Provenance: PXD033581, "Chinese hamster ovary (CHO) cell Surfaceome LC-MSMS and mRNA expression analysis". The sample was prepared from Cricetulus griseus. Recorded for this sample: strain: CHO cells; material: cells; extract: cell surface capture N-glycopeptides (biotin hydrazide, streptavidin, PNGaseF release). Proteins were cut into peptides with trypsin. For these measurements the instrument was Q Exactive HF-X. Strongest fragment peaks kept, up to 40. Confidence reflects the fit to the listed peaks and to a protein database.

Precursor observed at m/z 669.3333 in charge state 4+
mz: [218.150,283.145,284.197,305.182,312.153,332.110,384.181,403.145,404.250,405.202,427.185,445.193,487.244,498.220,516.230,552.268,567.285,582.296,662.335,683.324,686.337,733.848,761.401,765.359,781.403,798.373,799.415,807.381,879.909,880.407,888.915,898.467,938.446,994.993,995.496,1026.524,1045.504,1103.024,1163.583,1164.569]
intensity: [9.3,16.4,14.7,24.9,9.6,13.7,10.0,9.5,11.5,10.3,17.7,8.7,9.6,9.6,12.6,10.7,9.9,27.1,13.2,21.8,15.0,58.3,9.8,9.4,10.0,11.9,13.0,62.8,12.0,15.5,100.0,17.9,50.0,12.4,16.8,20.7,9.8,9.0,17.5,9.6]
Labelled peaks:
218.150,y2
305.182,y3
404.250,y4
662.335,y6
761.401,y7
898.467,y8
1026.524,y10
1163.583,y11
582.296,y11^2
683.324,y13^2
733.848,y14^2
807.381,y15^2
938.446,y17^2
994.993,y18^2
1045.504,y19^2
1103.024,y20^2
284.197,b3
686.337,b7
799.415,b8
888.915,b17^2
798.373,y15-H2O^2
567.285,b6-H2O
781.403,b8-H2O
879.909,b17-H2O^2
880.407,b17-NH3^2
332.110,N(+0.98)DT internal
403.145,AN(+0.98)DT internal
445.193,N(+0.98)DTL internal
995.496,y18^2 M+1
Interpretation: LGLAN(+0.98)DTLVYFTSDHGAHVEEVSAK
Probability correct: 95%
Modified residues: deamidation on N5
Precursor error: +4.4 ppm
Explained intensity: 83%
Taxon: Cricetulus griseus
Observed mass: 2673.304 Da
Order taken from the database: L1-L3, A4-N5, V9-Y10, S13-D14, G16-A17, A24-K25